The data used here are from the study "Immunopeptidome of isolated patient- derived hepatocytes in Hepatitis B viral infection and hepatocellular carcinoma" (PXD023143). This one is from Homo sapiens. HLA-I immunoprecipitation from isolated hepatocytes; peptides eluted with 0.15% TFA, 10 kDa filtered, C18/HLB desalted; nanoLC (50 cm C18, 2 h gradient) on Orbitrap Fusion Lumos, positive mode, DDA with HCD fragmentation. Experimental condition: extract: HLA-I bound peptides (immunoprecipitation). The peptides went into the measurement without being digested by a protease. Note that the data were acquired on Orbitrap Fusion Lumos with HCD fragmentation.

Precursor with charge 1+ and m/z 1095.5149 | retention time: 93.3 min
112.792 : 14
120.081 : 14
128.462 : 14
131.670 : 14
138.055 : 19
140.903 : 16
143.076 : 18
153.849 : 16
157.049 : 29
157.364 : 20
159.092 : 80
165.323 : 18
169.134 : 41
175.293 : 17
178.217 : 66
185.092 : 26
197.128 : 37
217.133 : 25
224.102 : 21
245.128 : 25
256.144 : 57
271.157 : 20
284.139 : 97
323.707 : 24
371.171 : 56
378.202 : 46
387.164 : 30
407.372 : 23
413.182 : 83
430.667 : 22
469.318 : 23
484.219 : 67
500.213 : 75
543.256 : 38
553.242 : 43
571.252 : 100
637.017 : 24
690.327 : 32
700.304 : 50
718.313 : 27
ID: SPWEAFPVY
How sure: 99%
PTMs: none | Calculated monoisotopic mass: 1094.5073 Da | Precursor mass error: +0.3 ppm | Share of listed intensity explained: 52% | Cleavages seen: 5 of 8 | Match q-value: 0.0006 | Protein: NADH dehydrogenase [ubiquinone] iron-sulfur protein 3, mitochondrial (NDUFS3, O75489) | Protein positions: 237-245 | Residues whose order the peaks leave open: S1-P2, P7-Y9
Explained peaks:
* 378.202 = y3
* 185.092 = b2
* 371.171 = b3
* 500.213 = b4
* 571.252 = b5
* 718.313 = b6
* 553.242 = b5-H2O
* 700.304 = b6-H2O
* 543.256 = a5
* 690.327 = a6
* 387.164 = internal WEA
* 413.182 = internal PWE
* 484.219 = internal PWEA
* 120.081 = imm(F)
* 159.092 = imm(W)